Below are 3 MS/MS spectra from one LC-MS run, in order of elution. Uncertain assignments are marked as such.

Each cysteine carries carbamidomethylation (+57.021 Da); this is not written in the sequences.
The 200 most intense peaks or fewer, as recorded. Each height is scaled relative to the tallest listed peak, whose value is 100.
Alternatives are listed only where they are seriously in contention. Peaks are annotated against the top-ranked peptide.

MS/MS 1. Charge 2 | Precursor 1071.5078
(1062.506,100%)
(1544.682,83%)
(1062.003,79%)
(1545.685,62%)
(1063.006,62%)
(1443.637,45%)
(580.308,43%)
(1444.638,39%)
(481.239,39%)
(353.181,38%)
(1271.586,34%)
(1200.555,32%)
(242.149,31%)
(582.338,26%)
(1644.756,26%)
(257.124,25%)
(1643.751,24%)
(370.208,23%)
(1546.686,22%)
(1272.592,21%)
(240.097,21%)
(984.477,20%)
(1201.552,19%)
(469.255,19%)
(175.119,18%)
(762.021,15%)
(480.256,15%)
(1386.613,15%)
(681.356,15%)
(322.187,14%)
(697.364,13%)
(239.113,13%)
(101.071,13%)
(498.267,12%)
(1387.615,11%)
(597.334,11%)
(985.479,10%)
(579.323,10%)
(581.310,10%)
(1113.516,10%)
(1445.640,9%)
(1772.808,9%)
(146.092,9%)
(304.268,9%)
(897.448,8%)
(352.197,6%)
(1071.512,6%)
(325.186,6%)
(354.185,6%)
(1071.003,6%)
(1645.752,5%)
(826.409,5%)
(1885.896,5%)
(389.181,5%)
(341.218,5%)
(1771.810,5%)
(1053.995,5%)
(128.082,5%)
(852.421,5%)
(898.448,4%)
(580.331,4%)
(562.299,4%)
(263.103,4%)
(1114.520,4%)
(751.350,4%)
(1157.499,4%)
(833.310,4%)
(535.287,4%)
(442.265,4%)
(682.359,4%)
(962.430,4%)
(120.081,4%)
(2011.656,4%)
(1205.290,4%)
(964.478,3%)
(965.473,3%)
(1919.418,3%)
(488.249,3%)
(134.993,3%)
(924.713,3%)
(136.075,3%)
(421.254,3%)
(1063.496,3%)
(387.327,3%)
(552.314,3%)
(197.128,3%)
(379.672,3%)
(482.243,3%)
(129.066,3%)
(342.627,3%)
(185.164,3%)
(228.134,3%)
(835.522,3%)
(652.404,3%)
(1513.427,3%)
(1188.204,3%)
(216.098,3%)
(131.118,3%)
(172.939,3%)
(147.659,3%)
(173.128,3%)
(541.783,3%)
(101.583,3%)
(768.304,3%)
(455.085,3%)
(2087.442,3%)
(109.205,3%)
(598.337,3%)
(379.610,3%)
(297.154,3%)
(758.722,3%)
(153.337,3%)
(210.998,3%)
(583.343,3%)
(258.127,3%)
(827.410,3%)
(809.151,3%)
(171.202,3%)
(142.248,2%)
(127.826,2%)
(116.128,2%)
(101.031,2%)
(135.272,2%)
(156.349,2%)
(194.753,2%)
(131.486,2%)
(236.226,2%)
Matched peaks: 175.119 -> y1 | 322.187 -> y2 | 469.255 -> y3 | 582.338 -> y4 | 697.364 -> y5 | 826.409 -> y6 | 897.448 -> y7 | 984.477 -> y8 | 1113.516 -> y9 | 1200.555 -> y10 | 1271.586 -> y11 | 1386.613 -> y12 | 1443.637 -> y13 | 1544.682 -> y14 | 1643.751 -> y15 | 1771.810 -> y16 | 257.124 -> b2 | 370.208 -> b3 | 498.267 -> b4 | 597.334 -> b5 | 239.113 -> b2-H2O | 240.097 -> b2-NH3 | 352.197 -> b3-H2O | 353.181 -> b3-NH3 | 480.256 -> b4-H2O | 481.239 -> b4-NH3 | 579.323 -> b5-H2O | 580.308 -> b5-NH3 | 681.356 -> b6-NH3 | 852.421 -> b8-H2O | 101.071 -> a1 | 1062.003 -> parent-H2O++ | 1071.003 -> parent++ | 228.134 -> QV internal | 242.149 -> QL internal | 341.218 -> LQV internal | 442.265 -> LQVT internal | 120.081 -> immonium F | 258.127 -> b2 M+1 | 354.185 -> b3-NH3 M+1 | 482.243 -> b4-NH3 M+1 | 580.331 -> b5-H2O M+1 | 581.310 -> b5-NH3 M+1 | 583.343 -> y4 M+1 | 598.337 -> b5 M+1 | 682.359 -> b6-NH3 M+1 | 827.410 -> y6 M+1 | 898.448 -> y7 M+1 | 985.479 -> y8 M+1 | 1062.506 -> parent-H2O++ M+1 | 1063.006 -> parent-H2O++ M+2 | 1071.512 -> parent++ M+1 | 1114.520 -> y9 M+1 | 1201.552 -> y10 M+1 | 1272.592 -> y11 M+1 | 1387.615 -> y12 M+1 | 1444.638 -> y13 M+1 | 1445.640 -> y13 M+2 | 1545.685 -> y14 M+1 | 1546.686 -> y14 M+2 | 1644.756 -> y15 M+1 | 1645.752 -> y15 M+2 | 1772.808 -> y16 M+1
Shortlist:
  QQLQVTGDASESAEDIFFR isolated at M+1	very likely
Intensity explained: 85%
Bonds covered: 17 of 18

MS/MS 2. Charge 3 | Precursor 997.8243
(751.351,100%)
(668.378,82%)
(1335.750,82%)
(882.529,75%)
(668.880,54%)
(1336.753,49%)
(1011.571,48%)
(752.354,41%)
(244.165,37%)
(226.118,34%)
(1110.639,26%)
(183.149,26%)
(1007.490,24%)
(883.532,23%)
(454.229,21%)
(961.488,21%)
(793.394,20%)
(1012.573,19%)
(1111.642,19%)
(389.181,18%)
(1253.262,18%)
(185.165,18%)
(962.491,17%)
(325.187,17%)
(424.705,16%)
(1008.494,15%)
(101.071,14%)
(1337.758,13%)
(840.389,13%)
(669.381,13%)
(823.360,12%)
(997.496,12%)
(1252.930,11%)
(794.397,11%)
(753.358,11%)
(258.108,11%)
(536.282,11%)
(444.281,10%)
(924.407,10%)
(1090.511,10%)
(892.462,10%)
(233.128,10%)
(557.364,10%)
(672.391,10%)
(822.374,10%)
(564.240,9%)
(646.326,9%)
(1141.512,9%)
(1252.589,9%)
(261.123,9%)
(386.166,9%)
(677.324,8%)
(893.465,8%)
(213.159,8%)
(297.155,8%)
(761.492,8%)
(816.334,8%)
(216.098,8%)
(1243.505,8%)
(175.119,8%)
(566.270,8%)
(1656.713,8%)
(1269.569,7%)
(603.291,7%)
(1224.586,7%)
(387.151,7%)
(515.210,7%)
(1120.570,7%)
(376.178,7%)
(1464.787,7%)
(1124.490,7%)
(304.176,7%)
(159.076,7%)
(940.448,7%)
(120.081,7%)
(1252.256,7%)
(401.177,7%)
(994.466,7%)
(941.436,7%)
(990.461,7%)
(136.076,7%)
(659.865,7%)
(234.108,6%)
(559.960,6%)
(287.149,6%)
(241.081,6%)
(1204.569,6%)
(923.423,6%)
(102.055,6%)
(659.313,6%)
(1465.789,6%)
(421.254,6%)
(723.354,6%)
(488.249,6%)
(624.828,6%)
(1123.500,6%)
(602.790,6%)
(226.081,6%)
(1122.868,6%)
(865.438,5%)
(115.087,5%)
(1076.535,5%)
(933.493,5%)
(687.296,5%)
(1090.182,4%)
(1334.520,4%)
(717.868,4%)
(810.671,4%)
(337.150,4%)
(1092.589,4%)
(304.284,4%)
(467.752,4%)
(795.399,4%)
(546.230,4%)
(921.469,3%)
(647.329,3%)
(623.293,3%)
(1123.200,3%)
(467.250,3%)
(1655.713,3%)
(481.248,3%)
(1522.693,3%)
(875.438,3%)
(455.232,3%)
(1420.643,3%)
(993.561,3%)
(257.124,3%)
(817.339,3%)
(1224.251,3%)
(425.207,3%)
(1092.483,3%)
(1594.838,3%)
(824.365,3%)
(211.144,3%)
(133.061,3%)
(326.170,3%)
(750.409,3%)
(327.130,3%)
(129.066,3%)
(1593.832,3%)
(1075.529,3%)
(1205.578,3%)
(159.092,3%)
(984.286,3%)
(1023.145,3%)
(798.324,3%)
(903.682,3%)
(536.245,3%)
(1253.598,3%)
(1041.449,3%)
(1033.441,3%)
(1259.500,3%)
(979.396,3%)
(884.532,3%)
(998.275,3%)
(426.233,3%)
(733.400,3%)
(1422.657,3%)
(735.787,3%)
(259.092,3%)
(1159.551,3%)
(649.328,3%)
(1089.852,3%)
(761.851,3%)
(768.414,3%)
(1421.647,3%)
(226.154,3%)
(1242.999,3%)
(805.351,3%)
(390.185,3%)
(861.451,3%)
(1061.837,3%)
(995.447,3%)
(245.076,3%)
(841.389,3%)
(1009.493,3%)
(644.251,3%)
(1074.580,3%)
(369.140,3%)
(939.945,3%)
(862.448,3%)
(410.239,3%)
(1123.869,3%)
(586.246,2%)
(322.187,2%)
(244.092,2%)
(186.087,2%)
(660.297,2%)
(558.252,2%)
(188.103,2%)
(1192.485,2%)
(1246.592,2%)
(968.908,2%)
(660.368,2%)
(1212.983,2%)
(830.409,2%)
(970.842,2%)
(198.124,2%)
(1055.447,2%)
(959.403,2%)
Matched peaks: 244.165 -> y2 | 444.281 -> y4 | 557.364 -> y5 | 672.391 -> y6 | 882.529 -> y8 | 1011.571 -> y9 | 1110.639 -> y10 | 1335.750 -> y12 | 668.378 -> y12++ | 1464.787 -> y13 | 1593.832 -> y14 | 861.451 -> y15++ | 216.098 -> b2 | 401.177 -> b4 | 564.240 -> b5 | 677.324 -> b6 | 840.389 -> b7 | 941.436 -> b8 | 1141.512 -> b10 | 1269.569 -> b12 | 1655.713 -> b15 | 226.154 -> y2-H2O | 993.561 -> y9-H2O | 659.865 -> y12-NH3++ | 327.130 -> b3-NH3 | 546.230 -> b5-H2O | 659.313 -> b6-H2O | 660.297 -> b6-NH3 | 822.374 -> b7-H2O | 823.360 -> b7-NH3 | 923.423 -> b8-H2O | 924.407 -> b8-NH3 | 994.466 -> b9-H2O | 995.447 -> b9-NH3 | 1123.500 -> b10-H2O | 1124.490 -> b10-NH3 | 188.103 -> a2 | 536.245 -> a5 | 649.328 -> a6 | 997.496 -> parent+++ | 129.066 -> GA internal | 183.149 -> PL-CO internal | 186.087 -> QG internal | 198.124 -> PQ-CO internal | 211.144 -> PL internal | 226.118 -> PQ internal | 241.081 -> EE-H2O internal | 257.124 -> GAQ internal | 258.108 -> QE internal | 259.092 -> EE internal | 325.187 -> PQV internal | 326.170 -> VEP internal | 369.140 -> QEE-H2O internal | 386.166 -> EGAQ internal | 387.151 -> QEE internal | 454.229 -> EPQV internal | 101.071 -> immonium Q | 102.055 -> immonium E | 136.076 -> immonium Y | 455.232 -> EPQV internal M+1 | 660.368 -> y12-NH3++ M+1 | 668.880 -> y12++ M+1 | 669.381 -> y12++ M+2 | 824.365 -> b7-NH3 M+1 | 841.389 -> b7 M+1 | 883.532 -> y8 M+1 | 884.532 -> y8 M+2 | 1012.573 -> y9 M+1 | 1111.642 -> y10 M+1 | 1336.753 -> y12 M+1 | 1337.758 -> y12 M+2 | 1465.789 -> y13 M+1 | 1594.838 -> y14 M+1 | 1656.713 -> b15 M+1
Shortlist:
  NTQGYLYTAEGAQEEPQVEPLDLSLPK isolated at M+1	likely
  NTQGYLYTAEGAQ(deam)EEPQVEPLDLSLPK	long shot
The 1 Da shift has two readings: isotope or deamidation.

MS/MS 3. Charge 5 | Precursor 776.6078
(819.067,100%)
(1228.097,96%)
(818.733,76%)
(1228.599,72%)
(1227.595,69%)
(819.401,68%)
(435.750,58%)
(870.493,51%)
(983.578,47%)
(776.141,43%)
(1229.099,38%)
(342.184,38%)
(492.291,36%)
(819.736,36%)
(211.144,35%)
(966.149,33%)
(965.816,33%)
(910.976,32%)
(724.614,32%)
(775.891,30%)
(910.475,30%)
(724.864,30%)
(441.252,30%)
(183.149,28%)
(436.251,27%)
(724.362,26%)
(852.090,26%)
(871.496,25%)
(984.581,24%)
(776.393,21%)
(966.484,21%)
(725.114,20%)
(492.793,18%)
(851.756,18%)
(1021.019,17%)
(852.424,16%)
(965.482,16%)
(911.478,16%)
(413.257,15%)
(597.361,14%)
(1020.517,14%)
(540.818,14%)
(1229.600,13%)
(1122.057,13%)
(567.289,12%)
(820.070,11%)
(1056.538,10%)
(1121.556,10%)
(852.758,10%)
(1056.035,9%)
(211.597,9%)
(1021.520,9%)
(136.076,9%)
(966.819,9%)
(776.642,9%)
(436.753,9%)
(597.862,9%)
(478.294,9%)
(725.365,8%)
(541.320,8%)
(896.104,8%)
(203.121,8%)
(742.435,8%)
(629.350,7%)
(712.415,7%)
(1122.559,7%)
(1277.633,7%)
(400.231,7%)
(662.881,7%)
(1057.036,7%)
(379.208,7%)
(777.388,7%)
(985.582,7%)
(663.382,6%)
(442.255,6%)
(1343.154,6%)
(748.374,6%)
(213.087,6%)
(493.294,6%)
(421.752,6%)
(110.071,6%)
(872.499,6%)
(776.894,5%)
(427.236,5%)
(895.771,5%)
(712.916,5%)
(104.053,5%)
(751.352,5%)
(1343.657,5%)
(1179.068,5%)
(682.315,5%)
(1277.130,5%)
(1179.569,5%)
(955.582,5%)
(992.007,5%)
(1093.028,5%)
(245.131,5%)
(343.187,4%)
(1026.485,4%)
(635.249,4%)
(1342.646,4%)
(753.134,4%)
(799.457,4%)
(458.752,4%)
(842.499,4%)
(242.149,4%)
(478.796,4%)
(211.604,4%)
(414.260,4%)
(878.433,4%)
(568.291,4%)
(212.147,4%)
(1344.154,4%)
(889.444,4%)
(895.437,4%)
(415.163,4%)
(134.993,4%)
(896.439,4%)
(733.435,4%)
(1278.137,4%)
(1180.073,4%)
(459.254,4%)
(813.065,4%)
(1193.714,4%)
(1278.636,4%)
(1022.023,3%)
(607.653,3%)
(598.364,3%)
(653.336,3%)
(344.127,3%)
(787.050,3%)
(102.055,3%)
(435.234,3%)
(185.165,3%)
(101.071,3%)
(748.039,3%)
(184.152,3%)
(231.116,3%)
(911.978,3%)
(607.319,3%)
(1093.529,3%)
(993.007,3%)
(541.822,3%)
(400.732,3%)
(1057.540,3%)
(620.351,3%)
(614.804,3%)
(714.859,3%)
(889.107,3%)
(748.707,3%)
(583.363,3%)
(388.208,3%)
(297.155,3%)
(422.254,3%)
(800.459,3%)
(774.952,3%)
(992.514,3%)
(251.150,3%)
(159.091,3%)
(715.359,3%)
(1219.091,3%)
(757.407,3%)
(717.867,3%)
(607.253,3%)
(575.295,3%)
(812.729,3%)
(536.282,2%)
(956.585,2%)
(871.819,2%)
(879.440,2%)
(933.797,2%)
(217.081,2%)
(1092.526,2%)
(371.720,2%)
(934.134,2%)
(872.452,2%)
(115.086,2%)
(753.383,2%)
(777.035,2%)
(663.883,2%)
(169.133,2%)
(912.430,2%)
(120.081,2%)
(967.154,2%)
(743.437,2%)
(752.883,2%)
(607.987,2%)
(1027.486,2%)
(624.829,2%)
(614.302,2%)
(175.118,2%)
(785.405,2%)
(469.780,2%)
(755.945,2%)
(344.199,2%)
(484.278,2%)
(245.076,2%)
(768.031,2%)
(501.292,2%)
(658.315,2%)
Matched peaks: 175.118 -> y1 | 567.289 -> y5 | 682.315 -> y6 | 1026.485 -> y10 | 933.797 -> y25+++ | 251.150 -> b2 | 388.208 -> b3 | 501.292 -> b4 | 629.350 -> b5 | 742.435 -> b6 | 371.720 -> b6++ | 799.457 -> b7 | 400.231 -> b7++ | 870.493 -> b8 | 435.750 -> b8++ | 983.578 -> b9 | 492.291 -> b9++ | 540.818 -> b10++ | 1193.714 -> b11 | 597.361 -> b11++ | 662.881 -> b12++ | 712.415 -> b13++ | 1121.556 -> y11-H2O | 427.236 -> b8-NH3++ | 842.499 -> a8 | 955.582 -> a9 | 242.149 -> LGA internal | 342.184 -> PLM internal | 344.199 -> LMV internal | 379.208 -> HLQ internal | 441.252 -> PLMV internal | 653.336 -> PLMVPD internal | 101.071 -> immonium Q | 104.053 -> immonium M | 110.071 -> immonium H | 120.081 -> immonium F | 136.076 -> immonium Y | 343.187 -> PLM internal M+1 | 400.732 -> b7++ M+1 | 436.251 -> b8++ M+1 | 436.753 -> b8++ M+2 | 442.255 -> PLMV internal M+1 | 492.793 -> b9++ M+1 | 493.294 -> b9++ M+2 | 541.320 -> b10++ M+1 | 541.822 -> b10++ M+2 | 568.291 -> y5 M+1 | 597.862 -> b11++ M+1 | 598.364 -> b11++ M+2 | 663.382 -> b12++ M+1 | 663.883 -> b12++ M+2 | 712.916 -> b13++ M+1 | 743.437 -> b6 M+1 | 800.459 -> b7 M+1 | 871.496 -> b8 M+1 | 872.499 -> b8 M+2 | 934.134 -> y25+++ M+1 | 956.585 -> a9 M+1 | 984.581 -> b9 M+1 | 985.582 -> b9 M+2 | 1027.486 -> y10 M+1 | 1122.559 -> y11-H2O M+1
Shortlist:
  LHHLQLGALPLMVPDM(ox)AGYPHIRYISSGLDGTSFR	very likely
Intensity explained: 29%
Bonds covered: 16 of 34

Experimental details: Biological source: Homo sapiens. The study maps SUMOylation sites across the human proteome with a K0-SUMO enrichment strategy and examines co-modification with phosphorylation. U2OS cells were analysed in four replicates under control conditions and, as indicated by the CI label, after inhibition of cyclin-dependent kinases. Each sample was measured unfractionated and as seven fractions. U2OS cells expressing lysine-deficient SUMO (K0-SUMO); SUMO-conjugated proteins purified, digested with Lys-C, SUMO-modified peptides enriched, measured unfractionated and in fractions F0-F6 on a Q Exactive HF. Experimental condition: strain: U2OS; material: cells; extract: SUMO-modified peptides enriched; method: Q Exactive HF, unfractionated; fraction: unfractionated. How were the ions fragmented? By HCD.